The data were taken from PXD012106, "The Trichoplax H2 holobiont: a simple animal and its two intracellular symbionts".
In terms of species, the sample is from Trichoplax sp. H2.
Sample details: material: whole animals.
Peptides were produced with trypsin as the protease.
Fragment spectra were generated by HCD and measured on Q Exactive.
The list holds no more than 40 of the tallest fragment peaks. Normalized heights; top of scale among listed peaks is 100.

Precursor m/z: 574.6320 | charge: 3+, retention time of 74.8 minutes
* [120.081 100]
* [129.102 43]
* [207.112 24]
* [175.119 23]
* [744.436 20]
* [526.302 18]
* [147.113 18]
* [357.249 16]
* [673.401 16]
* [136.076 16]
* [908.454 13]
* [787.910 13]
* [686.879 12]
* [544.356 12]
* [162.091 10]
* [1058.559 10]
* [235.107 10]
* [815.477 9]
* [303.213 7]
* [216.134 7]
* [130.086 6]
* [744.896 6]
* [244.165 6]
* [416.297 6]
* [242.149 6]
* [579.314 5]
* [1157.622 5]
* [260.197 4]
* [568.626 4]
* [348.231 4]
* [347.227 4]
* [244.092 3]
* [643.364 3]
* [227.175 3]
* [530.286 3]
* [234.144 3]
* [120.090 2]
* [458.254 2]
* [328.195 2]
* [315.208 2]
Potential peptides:
1) FSDSKVNEAAEQIKR, probability 99%
Modified residues: none
Formula: C73H120N22O26
Monoisotopic mass: 1720.8744 Da
Precursor error: -0.1 ppm
Intensity explained: 63%
Bonds covered: 13 of 14
Neutral mass: 1720.874 Da
Order taken from the database: N7-E8
Fragment ions:
* [120.081 100] <imm(F)>
* [129.102 43] <n/a>
* [207.112 24] <a2+>
* [175.119 23] <y1+>
* [744.436 20] <y6+>
* [526.302 18] <n/a>
* [147.113 18] <n/a>
* [357.249 16] <n/a>
* [673.401 16] <y5+>
* [136.076 16] <n/a>
* [908.454 13] <n/a>
* [787.910 13] <y14++>
* [686.879 12] <y12++>
* [544.356 12] <y4+>
* [162.091 10] <n/a>
* [1058.559 10] <y9+>
* [235.107 10] <b2+>
* [815.477 9] <y7+>
* [303.213 7] <y2+>
* [216.134 7] <int. SK>
* [130.086 6] <n/a>
* [744.896 6] <n/a>
* [244.165 6] <n/a>
* [416.297 6] <y3+>
* [242.149 6] <int. QI>
* [579.314 5] <y10++>
* [1157.622 5] <y10+>
* [260.197 4] <n/a>
* [568.626 4] <prec-H2O+++>
* [348.231 4] <n/a>
* [347.227 4] <n/a>
* [244.092 3] <int. NE>
* [643.364 3] <y11++>
* [227.175 3] <n/a>
* [530.286 3] <n/a>
* [234.144 3] <n/a>
* [120.090 2] <n/a>
* [458.254 2] <y12+++>
* [328.195 2] <y5-H2O++>
* [315.208 2] <n/a>